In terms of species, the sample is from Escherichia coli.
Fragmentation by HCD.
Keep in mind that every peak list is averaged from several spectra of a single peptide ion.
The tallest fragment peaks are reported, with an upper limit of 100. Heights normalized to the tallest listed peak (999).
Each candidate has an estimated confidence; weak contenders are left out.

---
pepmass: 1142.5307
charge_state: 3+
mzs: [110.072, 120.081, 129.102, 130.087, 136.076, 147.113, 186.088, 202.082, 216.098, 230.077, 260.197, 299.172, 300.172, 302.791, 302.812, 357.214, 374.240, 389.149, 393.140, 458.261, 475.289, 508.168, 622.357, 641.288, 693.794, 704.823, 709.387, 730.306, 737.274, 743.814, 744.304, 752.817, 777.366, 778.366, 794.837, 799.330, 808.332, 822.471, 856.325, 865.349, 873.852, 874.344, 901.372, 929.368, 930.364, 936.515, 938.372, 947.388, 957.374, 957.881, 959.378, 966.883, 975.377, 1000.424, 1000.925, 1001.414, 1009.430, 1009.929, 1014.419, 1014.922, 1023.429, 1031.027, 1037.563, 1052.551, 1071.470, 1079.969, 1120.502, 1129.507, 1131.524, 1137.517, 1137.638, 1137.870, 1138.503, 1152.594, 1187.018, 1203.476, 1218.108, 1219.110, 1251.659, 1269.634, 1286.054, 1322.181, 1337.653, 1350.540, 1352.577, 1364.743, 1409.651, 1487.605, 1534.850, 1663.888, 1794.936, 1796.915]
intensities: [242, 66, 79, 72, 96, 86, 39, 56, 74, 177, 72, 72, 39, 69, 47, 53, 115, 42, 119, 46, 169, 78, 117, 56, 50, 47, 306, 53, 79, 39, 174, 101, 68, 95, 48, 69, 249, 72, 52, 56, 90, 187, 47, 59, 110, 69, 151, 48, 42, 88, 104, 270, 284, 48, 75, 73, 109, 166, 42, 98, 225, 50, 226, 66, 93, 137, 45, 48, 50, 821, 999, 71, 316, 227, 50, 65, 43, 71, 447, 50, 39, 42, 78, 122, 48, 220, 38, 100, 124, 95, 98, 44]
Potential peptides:
#1 NDYDQTHTPMFHQM(ox)EGLIVDTNISFTNLK (prob. 0.99)
Modified residues: oxidation on M14 | Molecular formula: C149H225N39O50S2 | Calculated mass: 3424.5704 Da | Cleavages seen: 23 of 28 | From protein: Phenylalanine--tRNA ligase alpha subunit (pheS, P08312) | Protein positions: 196-224 | Organism: Escherichia coli
Identified fragments:
- 110.07: H immonium
- 120.08: F immonium
- 129.10: y1-H2O
- 130.09: y1-NH3
- 136.08: Y immonium
- 147.11: y1
- 202.08: a2
- 216.10: int(TN)
- 230.08: b2
- 260.20: y2
- 357.21: y3-NH3
- 374.24: y3
- 393.14: b3
- 458.26: y4-NH3
- 475.29: y4
- 508.17: b4
- 622.36: y5
- 641.29: int(PMFHQ)
- 709.39: y6
- 737.27: b6
- 744.30: b12++
- 799.33: b13-H2O++
- 808.33: b13++
- 822.47: y7
- 856.33: b7-H2O
- 936.52: y8
- 947.39: a8
- 957.37: b8-H2O
- 975.38: b8
- 1037.56: y9
- 1152.59: y10
- 1203.48: b10
- 1251.66: y11
- 1350.54: b11
- 1364.74: y12
- 1487.61: b12
- 1534.85: y14
- 1663.89: y15